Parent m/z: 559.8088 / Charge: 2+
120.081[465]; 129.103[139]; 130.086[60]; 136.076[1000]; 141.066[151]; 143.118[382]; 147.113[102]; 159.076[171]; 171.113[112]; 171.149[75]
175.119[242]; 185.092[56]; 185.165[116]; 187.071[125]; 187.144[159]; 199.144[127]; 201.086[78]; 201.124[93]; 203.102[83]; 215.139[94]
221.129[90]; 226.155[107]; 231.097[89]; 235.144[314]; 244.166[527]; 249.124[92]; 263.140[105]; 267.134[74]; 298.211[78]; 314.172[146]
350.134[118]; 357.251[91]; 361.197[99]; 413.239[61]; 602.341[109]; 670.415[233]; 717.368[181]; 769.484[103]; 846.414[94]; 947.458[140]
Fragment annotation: [(129.103, "y1-H2O"), (130.086, "y1-NH3"), (136.076, "Y immonium"), (147.113, "y1"), (159.076, "a2"), (187.071, "b2"), (226.155, "y2-H2O"), (244.166, "y2"), (314.172, "int. AEI"), (350.134, "b3"), (357.251, "y3"), (413.239, "int. VAEI"), (670.415, "y6"), (769.484, "y7")]
Match: GEYVAEILPK (confidence 0.99)
Precursor mass error: +1.0 ppm
Intensity explained: 45%
Bonds covered: 6 of 9
Observed mass: 1117.603 Da
Peptide ends: one end was not made by the enzyme
Order not shown by the fragments: G1-E2, A5-I7

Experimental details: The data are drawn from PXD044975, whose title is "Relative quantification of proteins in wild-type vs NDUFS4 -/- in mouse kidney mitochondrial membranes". Taxon: Mus musculus. Sample conditions: material: kidney mitochondrial membranes; genotype: Ndufs4 knockout (-/-); health: Leigh syndrome model; time: age 4-5 weeks. Digestion was done with trypsin. Acquisition: HCD on Q Exactive HF.